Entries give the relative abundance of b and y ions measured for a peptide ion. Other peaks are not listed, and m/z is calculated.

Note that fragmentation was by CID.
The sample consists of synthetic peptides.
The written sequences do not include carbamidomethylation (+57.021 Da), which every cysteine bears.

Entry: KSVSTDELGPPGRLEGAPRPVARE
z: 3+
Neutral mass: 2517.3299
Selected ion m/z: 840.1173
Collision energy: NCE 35
m_z:252.1448 RelativeIntensity:6 label:b5++
m_z:286.1635 RelativeIntensity:12 label:y5++
m_z:304.1616 RelativeIntensity:18 label:y2
m_z:315.2027 RelativeIntensity:22 label:b3
m_z:364.2141 RelativeIntensity:5 label:y6++
m_z:374.1796 RelativeIntensity:8 label:b7++
m_z:375.1987 RelativeIntensity:8 label:y3
m_z:402.2347 RelativeIntensity:20 label:b4
m_z:412.7405 RelativeIntensity:128 label:y7++
m_z:448.2591 RelativeIntensity:30 label:y8++
m_z:459.2324 RelativeIntensity:11 label:b9++
m_z:474.2671 RelativeIntensity:16 label:y4
m_z:476.7698 RelativeIntensity:639 label:y9++
m_z:503.2824 RelativeIntensity:17 label:b5
m_z:541.2911 RelativeIntensity:13 label:y10++
m_z:556.2852 RelativeIntensity:19 label:b11++
m_z:571.3198 RelativeIntensity:229 label:y5
m_z:597.8331 RelativeIntensity:45 label:y11++
m_z:618.3093 RelativeIntensity:422 label:b6
m_z:662.8464 RelativeIntensity:29 label:b13++
m_z:675.8837 RelativeIntensity:47 label:y12++
m_z:704.3944 RelativeIntensity:35 label:y13++
m_z:719.3884 RelativeIntensity:98 label:b14++
m_z:727.4210 RelativeIntensity:72 label:y6
m_z:747.3519 RelativeIntensity:128 label:b7
m_z:783.9097 RelativeIntensity:118 label:b15++
m_z:801.4471 RelativeIntensity:154 label:y15++
m_z:812.4205 RelativeIntensity:54 label:b16++
m_z:824.4737 RelativeIntensity:104 label:y7
m_z:847.9390 RelativeIntensity:46 label:b17++
m_z:860.4360 RelativeIntensity:97 label:b8
m_z:886.4999 RelativeIntensity:549 label:y17++
m_z:895.5108 RelativeIntensity:20 label:y8
m_z:896.4654 RelativeIntensity:20 label:b18++
m_z:917.4575 RelativeIntensity:86 label:b9
m_z:951.0212 RelativeIntensity:999 label:y18++
m_z:952.5323 RelativeIntensity:418 label:y9
m_z:974.5160 RelativeIntensity:156 label:b19++
m_z:1008.5347 RelativeIntensity:187 label:y19++
m_z:1014.5102 RelativeIntensity:29 label:b10
m_z:1023.0424 RelativeIntensity:39 label:b20++
m_z:1059.0586 RelativeIntensity:80 label:y20++
m_z:1072.5765 RelativeIntensity:108 label:b21++
m_z:1081.5748 RelativeIntensity:100 label:y10
m_z:1102.5746 RelativeIntensity:265 label:y21++
m_z:1108.0951 RelativeIntensity:83 label:b22++
m_z:1111.5630 RelativeIntensity:21 label:b11
m_z:1152.1088 RelativeIntensity:61 label:y22++
m_z:1168.5845 RelativeIntensity:12 label:b12
m_z:1186.1456 RelativeIntensity:57 label:b23++
m_z:1194.6589 RelativeIntensity:16 label:y11
m_z:1195.6248 RelativeIntensity:246 label:y23++
m_z:1324.6855 RelativeIntensity:19 label:b13
m_z:1407.7815 RelativeIntensity:3 label:y13
m_z:1437.7697 RelativeIntensity:10 label:b14
m_z:1566.8123 RelativeIntensity:171 label:b15
m_z:1623.8336 RelativeIntensity:4 label:b16
m_z:1658.9086 RelativeIntensity:1 label:y16
m_z:1694.8708 RelativeIntensity:9 label:b17
m_z:1791.9236 RelativeIntensity:3 label:b18

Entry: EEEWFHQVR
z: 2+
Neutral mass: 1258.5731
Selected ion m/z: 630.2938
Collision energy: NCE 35
m_z:259.0925 RelativeIntensity:55 label:b2
m_z:270.1561 RelativeIntensity:47 label:y4++
m_z:274.1874 RelativeIntensity:140 label:y2
m_z:343.6903 RelativeIntensity:28 label:y5++
m_z:388.1351 RelativeIntensity:129 label:b3
m_z:402.2459 RelativeIntensity:476 label:y3
m_z:436.7299 RelativeIntensity:147 label:y6++
m_z:493.7038 RelativeIntensity:7 label:b7++
m_z:501.2512 RelativeIntensity:608 label:y7++
m_z:539.3049 RelativeIntensity:999 label:y4
m_z:543.2380 RelativeIntensity:24 label:b8++
m_z:565.7725 RelativeIntensity:214 label:y8++
m_z:574.2144 RelativeIntensity:121 label:b4
m_z:686.3733 RelativeIntensity:863 label:y5
m_z:721.2828 RelativeIntensity:136 label:b5
m_z:858.3417 RelativeIntensity:202 label:b6
m_z:872.4526 RelativeIntensity:419 label:y6
m_z:986.4003 RelativeIntensity:85 label:b7
m_z:1001.4952 RelativeIntensity:146 label:y7
m_z:1085.4686 RelativeIntensity:185 label:b8
m_z:1130.5377 RelativeIntensity:2 label:y8

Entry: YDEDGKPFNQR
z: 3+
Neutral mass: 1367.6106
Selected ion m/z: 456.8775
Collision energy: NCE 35
m_z:175.1190 RelativeIntensity:20 label:y1
m_z:209.1139 RelativeIntensity:4 label:y3++
m_z:279.0975 RelativeIntensity:426 label:b2
m_z:303.1775 RelativeIntensity:18 label:y2
m_z:331.1745 RelativeIntensity:145 label:y5++
m_z:354.6454 RelativeIntensity:7 label:b6++
m_z:395.2219 RelativeIntensity:51 label:y6++
m_z:403.1718 RelativeIntensity:7 label:b7++
m_z:408.1401 RelativeIntensity:106 label:b3
m_z:417.2205 RelativeIntensity:50 label:y3
m_z:423.7327 RelativeIntensity:479 label:y7++
m_z:476.7060 RelativeIntensity:6 label:b8++
m_z:481.2462 RelativeIntensity:403 label:y8++
m_z:523.1671 RelativeIntensity:83 label:b4
m_z:533.7274 RelativeIntensity:6 label:b9++
m_z:545.7675 RelativeIntensity:999 label:y9++
m_z:564.2889 RelativeIntensity:25 label:y4
m_z:580.1885 RelativeIntensity:15 label:b5
m_z:597.7567 RelativeIntensity:6 label:b10++
m_z:603.2809 RelativeIntensity:849 label:y10++
m_z:661.3416 RelativeIntensity:144 label:y5
m_z:708.2835 RelativeIntensity:18 label:b6
m_z:789.4366 RelativeIntensity:1 label:y6
m_z:805.3363 RelativeIntensity:1 label:b7
m_z:846.4581 RelativeIntensity:1 label:y7
m_z:961.4850 RelativeIntensity:2 label:y8

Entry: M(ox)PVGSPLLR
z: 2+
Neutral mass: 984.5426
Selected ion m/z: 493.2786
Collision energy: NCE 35
m_z:175.1190 RelativeIntensity:55 label:y1
m_z:245.0954 RelativeIntensity:270 label:b2
m_z:249.6736 RelativeIntensity:104 label:y4++
m_z:288.2030 RelativeIntensity:32 label:y2
m_z:293.1896 RelativeIntensity:4 label:y5++
m_z:344.1638 RelativeIntensity:419 label:b3
m_z:371.2345 RelativeIntensity:19 label:y7++
m_z:401.1853 RelativeIntensity:70 label:b4
m_z:401.2871 RelativeIntensity:70 label:y3
m_z:419.7609 RelativeIntensity:143 label:y8++
m_z:488.2173 RelativeIntensity:1 label:b5
m_z:498.3398 RelativeIntensity:203 label:y4
m_z:585.2701 RelativeIntensity:131 label:b6
m_z:585.3719 RelativeIntensity:131 label:y5
m_z:642.3933 RelativeIntensity:999 label:y6
m_z:698.3542 RelativeIntensity:13 label:b7
m_z:741.4617 RelativeIntensity:506 label:y7
m_z:811.4382 RelativeIntensity:35 label:b8
m_z:838.5145 RelativeIntensity:107 label:y8

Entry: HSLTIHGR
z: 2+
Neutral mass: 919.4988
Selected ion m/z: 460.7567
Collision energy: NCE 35
m_z:175.1190 RelativeIntensity:84 label:y1
m_z:220.1186 RelativeIntensity:1 label:b4++
m_z:225.0982 RelativeIntensity:525 label:b2
m_z:232.1404 RelativeIntensity:79 label:y2
m_z:292.1692 RelativeIntensity:37 label:y5++
m_z:338.1823 RelativeIntensity:122 label:b3
m_z:345.1901 RelativeIntensity:188 label:b6++
m_z:348.7112 RelativeIntensity:24 label:y6++
m_z:369.1993 RelativeIntensity:190 label:y3
m_z:392.2272 RelativeIntensity:359 label:y7++
m_z:439.2299 RelativeIntensity:188 label:b4
m_z:482.2834 RelativeIntensity:190 label:y4
m_z:552.3140 RelativeIntensity:117 label:b5
m_z:583.3311 RelativeIntensity:521 label:y5
m_z:689.3729 RelativeIntensity:76 label:b6
m_z:696.4152 RelativeIntensity:999 label:y6
m_z:746.3944 RelativeIntensity:53 label:b7
m_z:783.4471 RelativeIntensity:684 label:y7

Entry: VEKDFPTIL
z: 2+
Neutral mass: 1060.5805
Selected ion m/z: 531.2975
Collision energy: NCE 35
m_z:229.1183 RelativeIntensity:90 label:b2
m_z:245.1860 RelativeIntensity:89 label:y2
m_z:346.2336 RelativeIntensity:13 label:y3
m_z:357.2133 RelativeIntensity:28 label:b3
m_z:409.2082 RelativeIntensity:36 label:b7++
m_z:417.2420 RelativeIntensity:1 label:y7++
m_z:443.2864 RelativeIntensity:540 label:y4
m_z:465.7502 RelativeIntensity:999 label:b8++
m_z:472.2402 RelativeIntensity:49 label:b4
m_z:481.7633 RelativeIntensity:3 label:y8++
m_z:590.3548 RelativeIntensity:38 label:y5
m_z:619.3086 RelativeIntensity:373 label:b5
m_z:705.3818 RelativeIntensity:20 label:y6
m_z:716.3614 RelativeIntensity:45 label:b6
m_z:817.4091 RelativeIntensity:255 label:b7
m_z:833.4767 RelativeIntensity:311 label:y7
m_z:930.4931 RelativeIntensity:194 label:b8
m_z:962.5193 RelativeIntensity:30 label:y8

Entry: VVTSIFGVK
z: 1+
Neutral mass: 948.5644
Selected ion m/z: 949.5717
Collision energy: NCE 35
m_z:300.1918 RelativeIntensity:54 label:b3
m_z:303.2027 RelativeIntensity:167 label:y3
m_z:387.2238 RelativeIntensity:490 label:b4
m_z:450.2711 RelativeIntensity:999 label:y4
m_z:500.3079 RelativeIntensity:96 label:b5
m_z:563.3552 RelativeIntensity:233 label:y5
m_z:647.3763 RelativeIntensity:82 label:b6
m_z:650.3872 RelativeIntensity:347 label:y6
m_z:704.3978 RelativeIntensity:345 label:b7
m_z:751.4349 RelativeIntensity:633 label:y7
m_z:803.4662 RelativeIntensity:160 label:b8
m_z:850.5033 RelativeIntensity:47 label:y8

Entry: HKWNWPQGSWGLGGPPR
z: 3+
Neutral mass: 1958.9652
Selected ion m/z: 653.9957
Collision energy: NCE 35
m_z:242.1373 RelativeIntensity:12 label:y5++
m_z:266.1612 RelativeIntensity:45 label:b2
m_z:272.1717 RelativeIntensity:28 label:y2
m_z:298.6794 RelativeIntensity:21 label:y6++
m_z:327.1901 RelativeIntensity:13 label:y7++
m_z:369.2245 RelativeIntensity:154 label:y3
m_z:376.6850 RelativeIntensity:33 label:b5++
m_z:420.2298 RelativeIntensity:62 label:y8++
m_z:425.2114 RelativeIntensity:74 label:b6++
m_z:426.2459 RelativeIntensity:270 label:y4
m_z:452.2405 RelativeIntensity:46 label:b3
m_z:463.7458 RelativeIntensity:27 label:y9++
m_z:483.2674 RelativeIntensity:999 label:y5
m_z:489.2407 RelativeIntensity:214 label:b7++
m_z:492.2565 RelativeIntensity:36 label:y10++
m_z:517.7514 RelativeIntensity:92 label:b8++
m_z:556.2858 RelativeIntensity:58 label:y11++
m_z:561.2674 RelativeIntensity:151 label:b9++
m_z:566.2834 RelativeIntensity:138 label:b4
m_z:596.3515 RelativeIntensity:519 label:y6
m_z:604.8122 RelativeIntensity:827 label:y12++
m_z:653.3729 RelativeIntensity:7 label:y7
m_z:654.3071 RelativeIntensity:3 label:b10++
m_z:682.8178 RelativeIntensity:154 label:b11++
m_z:697.8518 RelativeIntensity:155 label:y13++
m_z:739.3598 RelativeIntensity:624 label:b12++
m_z:752.3627 RelativeIntensity:455 label:b5
m_z:754.8733 RelativeIntensity:81 label:y14++
m_z:767.8705 RelativeIntensity:197 label:b13++
m_z:796.3813 RelativeIntensity:213 label:b14++
m_z:839.4523 RelativeIntensity:367 label:y8
m_z:844.9077 RelativeIntensity:63 label:b15++
m_z:847.9130 RelativeIntensity:195 label:y15++
m_z:849.4155 RelativeIntensity:52 label:b6
m_z:893.4341 RelativeIntensity:53 label:b16++
m_z:911.9604 RelativeIntensity:127 label:y16++
m_z:926.4843 RelativeIntensity:155 label:y9
m_z:977.4741 RelativeIntensity:55 label:b7
m_z:983.5057 RelativeIntensity:414 label:y10
m_z:1034.4955 RelativeIntensity:33 label:b8
m_z:1111.5643 RelativeIntensity:65 label:y11
m_z:1121.5276 RelativeIntensity:53 label:b9
m_z:1208.6171 RelativeIntensity:68 label:y12
m_z:1307.6068 RelativeIntensity:5 label:b10
m_z:1364.6283 RelativeIntensity:1 label:b11
m_z:1394.6964 RelativeIntensity:2 label:y13
m_z:1477.7124 RelativeIntensity:2 label:b12
m_z:1591.7552 RelativeIntensity:1 label:b14

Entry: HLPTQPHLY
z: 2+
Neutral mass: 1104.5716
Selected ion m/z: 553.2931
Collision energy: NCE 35
m_z:182.0812 RelativeIntensity:8 label:y1
m_z:225.1290 RelativeIntensity:1 label:b4++
m_z:251.1503 RelativeIntensity:554 label:b2
m_z:265.1421 RelativeIntensity:1 label:y4++
m_z:289.1583 RelativeIntensity:1 label:b5++
m_z:295.1652 RelativeIntensity:22 label:y2
m_z:329.1714 RelativeIntensity:1 label:y5++
m_z:337.6847 RelativeIntensity:1 label:b6++
m_z:348.2030 RelativeIntensity:10 label:b3
m_z:379.6952 RelativeIntensity:2 label:y6++
m_z:406.2141 RelativeIntensity:244 label:b7++
m_z:428.2216 RelativeIntensity:9 label:y7++
m_z:432.2242 RelativeIntensity:8 label:y3
m_z:449.2507 RelativeIntensity:58 label:b4
m_z:462.7561 RelativeIntensity:335 label:b8++
m_z:484.7636 RelativeIntensity:56 label:y8++
m_z:529.2769 RelativeIntensity:106 label:y4
m_z:577.3093 RelativeIntensity:62 label:b5
m_z:657.3355 RelativeIntensity:9 label:y5
m_z:674.3621 RelativeIntensity:77 label:b6
m_z:758.3832 RelativeIntensity:5 label:y6
m_z:811.4210 RelativeIntensity:47 label:b7
m_z:855.4359 RelativeIntensity:999 label:y7
m_z:924.5050 RelativeIntensity:6 label:b8
m_z:968.5200 RelativeIntensity:30 label:y8

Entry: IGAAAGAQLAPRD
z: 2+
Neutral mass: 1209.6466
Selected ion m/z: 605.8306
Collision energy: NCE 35
m_z:171.1128 RelativeIntensity:3 label:b2
m_z:242.1499 RelativeIntensity:27 label:b3
m_z:290.1459 RelativeIntensity:20 label:y2
m_z:313.1870 RelativeIntensity:39 label:b4
m_z:350.1928 RelativeIntensity:1 label:y6++
m_z:384.2242 RelativeIntensity:78 label:b5
m_z:385.7114 RelativeIntensity:13 label:y7++
m_z:387.1987 RelativeIntensity:999 label:y3
m_z:414.2221 RelativeIntensity:5 label:y8++
m_z:441.2456 RelativeIntensity:36 label:b6
m_z:449.7407 RelativeIntensity:8 label:y9++
m_z:458.2358 RelativeIntensity:513 label:y4
m_z:485.2592 RelativeIntensity:32 label:y10++
m_z:512.2827 RelativeIntensity:70 label:b7
m_z:520.7778 RelativeIntensity:37 label:y11++
m_z:539.3118 RelativeIntensity:115 label:b12++
m_z:549.2885 RelativeIntensity:12 label:y12++
m_z:571.3198 RelativeIntensity:168 label:y5
m_z:640.3413 RelativeIntensity:98 label:b8
m_z:699.3784 RelativeIntensity:184 label:y6
m_z:753.4254 RelativeIntensity:318 label:b9
m_z:770.4155 RelativeIntensity:108 label:y7
m_z:824.4625 RelativeIntensity:754 label:b10
m_z:827.4370 RelativeIntensity:453 label:y8
m_z:898.4741 RelativeIntensity:211 label:y9
m_z:921.5153 RelativeIntensity:16 label:b11
m_z:969.5112 RelativeIntensity:48 label:y10
m_z:1040.5483 RelativeIntensity:8 label:y11
m_z:1077.6163 RelativeIntensity:1 label:b12
m_z:1097.5698 RelativeIntensity:14 label:y12